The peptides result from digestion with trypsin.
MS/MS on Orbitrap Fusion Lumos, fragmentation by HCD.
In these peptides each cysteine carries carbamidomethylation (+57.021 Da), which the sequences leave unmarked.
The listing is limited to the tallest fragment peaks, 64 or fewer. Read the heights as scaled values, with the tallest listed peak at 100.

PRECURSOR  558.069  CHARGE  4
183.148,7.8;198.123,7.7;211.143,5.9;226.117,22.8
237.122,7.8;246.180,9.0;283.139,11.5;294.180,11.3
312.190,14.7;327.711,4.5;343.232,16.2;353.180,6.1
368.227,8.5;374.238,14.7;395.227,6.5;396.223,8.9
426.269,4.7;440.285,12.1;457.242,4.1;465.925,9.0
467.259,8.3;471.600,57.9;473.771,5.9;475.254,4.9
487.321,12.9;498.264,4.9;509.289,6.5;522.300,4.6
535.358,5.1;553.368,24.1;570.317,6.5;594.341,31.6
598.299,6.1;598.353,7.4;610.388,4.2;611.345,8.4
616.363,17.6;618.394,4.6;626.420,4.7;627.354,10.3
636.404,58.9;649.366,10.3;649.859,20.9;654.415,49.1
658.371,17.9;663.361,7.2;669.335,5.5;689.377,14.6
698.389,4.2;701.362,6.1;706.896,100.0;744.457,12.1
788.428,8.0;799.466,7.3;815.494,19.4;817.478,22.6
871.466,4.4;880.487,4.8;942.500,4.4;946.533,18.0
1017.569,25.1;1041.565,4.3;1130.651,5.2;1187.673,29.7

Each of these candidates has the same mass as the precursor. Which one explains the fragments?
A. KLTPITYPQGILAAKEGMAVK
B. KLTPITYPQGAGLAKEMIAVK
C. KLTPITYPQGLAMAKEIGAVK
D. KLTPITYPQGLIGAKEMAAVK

C
Count the b and y ions that match: 17 for A, 15 for B, 24 for C and 17 for D.

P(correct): 0.99
Annotated peaks:
706.896: y14(2+)
636.404: b6-H2O
471.600: y14(3+)
654.415: b6
594.341: y12(2+)
1187.673: y12
1017.569: y10
553.368: b5
226.117: internal PQ
817.478: b7
649.859: y13-NH3(2+)
815.494: y8
946.533: y9
658.371: y13(2+)
616.363: y6
343.232: b3
374.238: y4
312.190: internal LTP
487.321: y5
440.285: b4
744.457: y7
283.139: internal PQG
294.180: internal LTP-H2O
649.366: y13-H2O(2+)
246.180: y2
396.223: internal PQGL
467.259: internal PQGLA
788.428: y15(2+)
183.148: internal PI-CO
198.123: internal PQ-CO
598.353: y6-H2O
799.466: b7-H2O
663.361: y19(3+)
509.289: y10(2+)
598.299: internal PQGLAM
211.143: internal PI
473.771: y9(2+)
1130.651: y11
535.358: b5-H2O
475.254: internal PITY
626.420: a6
327.711: b6(2+)
698.389: y14-NH3(2+)